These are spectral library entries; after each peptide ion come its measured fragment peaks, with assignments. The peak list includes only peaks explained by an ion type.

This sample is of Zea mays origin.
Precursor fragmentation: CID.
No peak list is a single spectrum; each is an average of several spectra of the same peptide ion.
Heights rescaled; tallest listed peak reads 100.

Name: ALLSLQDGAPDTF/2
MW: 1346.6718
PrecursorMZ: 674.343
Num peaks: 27
185.130 6 b2
267.133 11 y2
298.207 5 b3
314.129 15 internal PDT
315.127 7 internal PDT isotope
364.150 7 y3-H2O
367.228 13 b4-H2O
385.236 17 b4
444.200 7 internal SLQD
461.198 46 y4-H2O
462.196 7 y4-H2O isotope
479.208 100 y4
480.307 7 b5-H2O
550.238 8 y5
626.380 27 b6
704.272 8 y7-H2O
722.291 18 y7
741.407 10 b7
780.411 6 b8-H2O
798.426 10 b8
832.320 8 y8-H2O
841.465 13 a9
850.346 8 y8
851.451 23 b9-H2O
869.458 46 b9
963.435 6 y9
1081.553 17 b11
Certainty: very strong, 99%

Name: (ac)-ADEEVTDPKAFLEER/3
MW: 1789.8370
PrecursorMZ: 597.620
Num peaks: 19
114.057 40 b1
229.081 40 b2
304.167 40 y2
340.126 40 b3-H2O
358.124 40 b3
374.114 40 internal DEE
495.270 40 y8++
546.293 40 y4
603.295 40 y10++
652.844 40 y11++
693.365 81 y5
717.363 40 y12++
764.393 100 y6
773.390 40 y13-NH3++
781.904 40 y13++
839.407 40 y14++
839.914 81 y14++ isotope
892.499 40 y7
989.528 60 y8
Certainty: very strong, 99%